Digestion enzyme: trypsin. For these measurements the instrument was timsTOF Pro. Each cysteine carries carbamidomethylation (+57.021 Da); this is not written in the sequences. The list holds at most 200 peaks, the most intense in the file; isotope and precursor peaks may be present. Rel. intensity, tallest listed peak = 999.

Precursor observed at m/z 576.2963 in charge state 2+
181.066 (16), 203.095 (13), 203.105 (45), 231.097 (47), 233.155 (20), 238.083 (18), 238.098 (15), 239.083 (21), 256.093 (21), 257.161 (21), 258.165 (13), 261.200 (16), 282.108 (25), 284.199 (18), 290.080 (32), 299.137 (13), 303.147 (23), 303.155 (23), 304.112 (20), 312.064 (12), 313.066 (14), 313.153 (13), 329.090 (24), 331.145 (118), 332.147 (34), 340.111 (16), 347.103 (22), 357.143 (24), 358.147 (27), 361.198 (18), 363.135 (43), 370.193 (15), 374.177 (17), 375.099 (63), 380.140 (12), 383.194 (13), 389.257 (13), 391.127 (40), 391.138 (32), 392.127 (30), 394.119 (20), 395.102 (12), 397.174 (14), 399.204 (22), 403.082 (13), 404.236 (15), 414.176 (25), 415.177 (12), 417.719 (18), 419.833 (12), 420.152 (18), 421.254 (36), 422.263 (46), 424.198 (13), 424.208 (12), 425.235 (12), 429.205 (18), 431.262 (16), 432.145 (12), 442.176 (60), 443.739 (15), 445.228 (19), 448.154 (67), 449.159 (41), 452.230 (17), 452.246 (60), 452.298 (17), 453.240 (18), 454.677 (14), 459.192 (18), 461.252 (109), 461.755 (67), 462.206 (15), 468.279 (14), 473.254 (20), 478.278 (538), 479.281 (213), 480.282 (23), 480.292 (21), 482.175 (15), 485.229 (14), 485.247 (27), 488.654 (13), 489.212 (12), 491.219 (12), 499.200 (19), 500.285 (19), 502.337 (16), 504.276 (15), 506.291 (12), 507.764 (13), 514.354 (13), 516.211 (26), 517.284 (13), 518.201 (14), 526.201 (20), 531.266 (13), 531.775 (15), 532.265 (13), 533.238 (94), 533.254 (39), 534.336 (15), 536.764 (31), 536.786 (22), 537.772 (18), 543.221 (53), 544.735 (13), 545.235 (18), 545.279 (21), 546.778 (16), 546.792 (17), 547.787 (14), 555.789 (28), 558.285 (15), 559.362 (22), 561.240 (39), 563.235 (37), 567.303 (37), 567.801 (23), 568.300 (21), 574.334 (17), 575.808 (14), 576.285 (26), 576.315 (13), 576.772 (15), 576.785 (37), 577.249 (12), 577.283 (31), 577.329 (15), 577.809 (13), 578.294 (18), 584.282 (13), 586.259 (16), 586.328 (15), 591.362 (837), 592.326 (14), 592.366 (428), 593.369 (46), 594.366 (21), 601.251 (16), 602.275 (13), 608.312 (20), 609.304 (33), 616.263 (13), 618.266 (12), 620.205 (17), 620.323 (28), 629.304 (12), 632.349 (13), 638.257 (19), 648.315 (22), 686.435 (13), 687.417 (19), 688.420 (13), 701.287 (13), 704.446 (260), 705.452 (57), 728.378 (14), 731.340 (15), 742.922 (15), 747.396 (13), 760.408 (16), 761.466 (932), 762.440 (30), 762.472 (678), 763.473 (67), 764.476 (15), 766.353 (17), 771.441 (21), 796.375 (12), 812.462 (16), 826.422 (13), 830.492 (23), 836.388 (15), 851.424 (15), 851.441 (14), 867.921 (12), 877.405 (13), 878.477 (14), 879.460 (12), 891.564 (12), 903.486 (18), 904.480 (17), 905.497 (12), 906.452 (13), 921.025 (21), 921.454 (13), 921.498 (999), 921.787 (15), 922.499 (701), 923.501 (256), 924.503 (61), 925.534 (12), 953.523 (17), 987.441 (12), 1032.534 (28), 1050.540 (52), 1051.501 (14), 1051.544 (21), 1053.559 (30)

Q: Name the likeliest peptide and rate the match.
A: TECGLLGFVVG [0.95]

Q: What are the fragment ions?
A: 421.254 -> y4 | 478.278 -> y5 | 591.362 -> y6 | 704.446 -> y7 | 761.466 -> y8 | 921.498 -> y9 | 1050.540 -> y10 | 231.097 -> b2 | 391.127 -> b3 | 448.154 -> b4 | 561.240 -> b5 | 731.340 -> b7 | 1032.534 -> y10-18 | 543.221 -> b5-18 | 203.105 -> a2 | 363.135 -> a3 | 567.303 -> p-18(2+) | 284.199 -> GLL internal | 331.145 -> CGL internal | 347.103 -> ECG internal | 332.147 -> CGL internal+i | 449.159 -> b4+i | 479.281 -> y5+i | 480.282 -> y5+2i | 567.801 -> p-18(2+)+i | 568.300 -> p-18(2+)+2i | 592.366 -> y6+i | 593.369 -> y6+2i | 705.452 -> y7+i | 762.472 -> y8+i | 763.473 -> y8+2i | 764.476 -> y8+3i | 922.499 -> y9+i | 923.501 -> y9+2i | 924.503 -> y9+3i | 1051.544 -> y10+i

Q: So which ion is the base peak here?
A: For m/z 921.498, the assignment is y9: the last 9 residues (CGLLGFVVG), charge 1+.

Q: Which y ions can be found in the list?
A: y4, y5, y6, y7, y8, y9 and y10.